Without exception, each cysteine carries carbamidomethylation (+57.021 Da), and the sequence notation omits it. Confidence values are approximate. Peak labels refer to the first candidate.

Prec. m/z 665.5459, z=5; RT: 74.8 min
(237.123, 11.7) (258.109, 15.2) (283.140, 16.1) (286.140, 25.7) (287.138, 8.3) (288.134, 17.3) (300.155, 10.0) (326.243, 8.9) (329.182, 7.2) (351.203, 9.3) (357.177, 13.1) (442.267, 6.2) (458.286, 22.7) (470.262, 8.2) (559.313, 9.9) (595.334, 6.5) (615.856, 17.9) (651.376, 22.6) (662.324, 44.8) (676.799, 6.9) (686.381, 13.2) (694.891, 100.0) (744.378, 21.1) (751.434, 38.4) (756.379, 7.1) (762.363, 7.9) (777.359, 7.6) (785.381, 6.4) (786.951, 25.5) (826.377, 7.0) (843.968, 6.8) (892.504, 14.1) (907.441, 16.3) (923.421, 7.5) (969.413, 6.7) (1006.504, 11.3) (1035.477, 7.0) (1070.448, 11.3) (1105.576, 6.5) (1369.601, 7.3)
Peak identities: none
Candidate: no peptide assigned
Neutral mass: 3322.693 Da

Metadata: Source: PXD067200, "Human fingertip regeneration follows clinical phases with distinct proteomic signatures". The sample is from Homo sapiens. Recorded for this sample: material: wound fluid; clinical group: fingertip amputation wound; treatment: silicone finger cap. Enzymatic digestion was performed using trypsin. These spectra were measured on Q Exactive HF.